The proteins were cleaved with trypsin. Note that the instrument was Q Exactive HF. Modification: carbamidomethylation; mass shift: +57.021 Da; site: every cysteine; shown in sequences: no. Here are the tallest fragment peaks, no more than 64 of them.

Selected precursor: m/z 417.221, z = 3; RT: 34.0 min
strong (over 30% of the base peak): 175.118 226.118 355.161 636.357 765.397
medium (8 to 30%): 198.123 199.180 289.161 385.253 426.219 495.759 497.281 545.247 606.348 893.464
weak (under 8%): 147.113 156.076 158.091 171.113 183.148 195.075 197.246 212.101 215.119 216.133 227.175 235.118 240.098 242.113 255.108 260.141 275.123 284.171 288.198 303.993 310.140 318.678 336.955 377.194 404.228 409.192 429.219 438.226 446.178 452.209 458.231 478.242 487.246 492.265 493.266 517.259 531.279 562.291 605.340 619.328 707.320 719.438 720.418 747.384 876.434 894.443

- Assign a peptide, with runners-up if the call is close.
  MKPQEPIHNR
Probability correct: 0.99

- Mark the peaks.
  y1+ = 175.118 | y2+ = 289.161 | y3+ = 426.219 | y5+ = 636.357 | y5++ = 318.678 | y6+ = 765.397 | y7+ = 893.464 | y8++ = 495.759 | b2+ = 260.141 | y1-NH3+ = 158.091 | y3-NH3+ = 409.192 | y5-NH3+ = 619.328 | y6-H2O+ = 747.384 | y7-NH3+ = 876.434 | y7-H2O++ = 438.226 | y8-NH3++ = 487.246 | int PQ-CO = 198.123 | int PQ = 226.118 | int PQE = 355.161

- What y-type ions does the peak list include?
  y1, y2, y3, y5, y6, y7 and y8.

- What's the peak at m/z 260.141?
  The m/z 260.141 peak is b2+, meaning the first 2 residues (MK), charge 1+.